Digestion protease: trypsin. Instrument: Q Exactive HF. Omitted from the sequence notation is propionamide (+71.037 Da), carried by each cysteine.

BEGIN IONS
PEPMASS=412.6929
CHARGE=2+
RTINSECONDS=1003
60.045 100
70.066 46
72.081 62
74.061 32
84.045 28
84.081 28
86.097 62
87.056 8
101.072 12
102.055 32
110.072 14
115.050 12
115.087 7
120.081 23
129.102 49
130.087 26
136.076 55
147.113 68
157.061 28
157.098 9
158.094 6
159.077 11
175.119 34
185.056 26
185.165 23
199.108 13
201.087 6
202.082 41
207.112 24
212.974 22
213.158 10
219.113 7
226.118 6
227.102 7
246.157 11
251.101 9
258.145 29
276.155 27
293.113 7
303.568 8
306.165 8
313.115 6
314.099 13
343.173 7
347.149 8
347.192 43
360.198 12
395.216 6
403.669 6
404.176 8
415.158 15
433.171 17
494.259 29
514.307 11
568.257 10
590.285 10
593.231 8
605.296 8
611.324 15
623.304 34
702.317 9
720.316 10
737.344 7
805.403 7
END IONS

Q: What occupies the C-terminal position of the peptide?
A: Lysine (K).

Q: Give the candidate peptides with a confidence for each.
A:
- SNEFAEK, probability 99%

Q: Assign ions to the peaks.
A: 147.113 -> y1, 276.155 -> y2, 347.192 -> y3, 494.259 -> y4, 623.304 -> y5, 737.344 -> y6, 202.082 -> b2, 129.102 -> y1-H2O, 130.087 -> y1-NH3, 258.145 -> y2-H2O, 605.296 -> y5-H2O, 720.316 -> y6-NH3, 185.056 -> b2-NH3, 313.115 -> b3-H2O, 314.099 -> b3-NH3, 60.045 -> a1, 404.176 -> precursor-NH3²⁺, 84.045 -> immonium E-H2O, 84.081 -> immonium K-NH3, 87.056 -> immonium N, 102.055 -> immonium E, 120.081 -> immonium F

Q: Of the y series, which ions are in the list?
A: y1, y2, y3, y4, y5 and y6.

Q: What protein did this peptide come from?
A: Lysocardiolipin acyltransferase 1 (LCLAT1, A0AAA9T5S7), residues 195 to 201.

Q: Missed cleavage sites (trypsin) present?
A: No missed cleavages.

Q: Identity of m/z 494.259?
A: m/z 494.259 is y4: the last 4 residues (FAEK), charge 1+.